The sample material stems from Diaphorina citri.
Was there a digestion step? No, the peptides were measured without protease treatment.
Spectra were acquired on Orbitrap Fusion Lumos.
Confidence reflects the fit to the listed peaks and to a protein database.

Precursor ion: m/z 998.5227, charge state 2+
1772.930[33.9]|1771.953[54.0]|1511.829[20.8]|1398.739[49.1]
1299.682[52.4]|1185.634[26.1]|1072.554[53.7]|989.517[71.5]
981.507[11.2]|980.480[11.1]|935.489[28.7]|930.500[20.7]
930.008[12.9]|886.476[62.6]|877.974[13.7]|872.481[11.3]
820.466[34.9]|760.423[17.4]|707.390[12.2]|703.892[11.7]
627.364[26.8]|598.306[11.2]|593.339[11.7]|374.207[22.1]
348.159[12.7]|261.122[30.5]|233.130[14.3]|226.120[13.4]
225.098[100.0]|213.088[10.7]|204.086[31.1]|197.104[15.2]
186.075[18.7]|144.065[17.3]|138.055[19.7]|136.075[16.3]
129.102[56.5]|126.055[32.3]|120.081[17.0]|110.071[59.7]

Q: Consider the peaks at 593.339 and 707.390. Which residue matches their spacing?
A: The step is 114.051; asparagine (N) has residue mass 114.043 and matches it.

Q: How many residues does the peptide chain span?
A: Peptide length = 17 residues.

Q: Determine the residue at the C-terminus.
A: Serine, written S.

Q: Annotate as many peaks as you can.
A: 593.339 = y5 | 707.390 = y6 | 820.466 = y7 | 935.489 = y8 | 1072.554 = y9 | 1185.634 = y10 | 1299.682 = y11 | 1398.739 = y12 | 1511.829 = y13 | 1771.953 = y15 | 886.476 = y15²⁺ | 930.008 = y16²⁺ | 225.098 = b2 | 598.306 = b5 | 872.481 = b15²⁺ | 877.974 = y15-NH3²⁺ | 197.104 = a2 | 989.517 = p-H2O²⁺ | 233.130 = internal PY-CO | 261.122 = internal PY | 374.207 = internal PYI | 110.071 = H immonium | 120.081 = F immonium | 136.075 = Y immonium

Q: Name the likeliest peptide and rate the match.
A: HSPYIVNLHDINRAIFS - 0.99

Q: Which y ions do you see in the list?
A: y5, y6, y7, y8, y9, y10, y11, y12, y13, y15 and y16.

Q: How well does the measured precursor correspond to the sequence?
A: Compared with the calculated m/z (998.5236), the error amounts to -0.9 ppm.

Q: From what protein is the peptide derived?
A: Flocculation protein FLO11-like (LOC103510466, A0A3Q0IVL7), residues 766 to 782.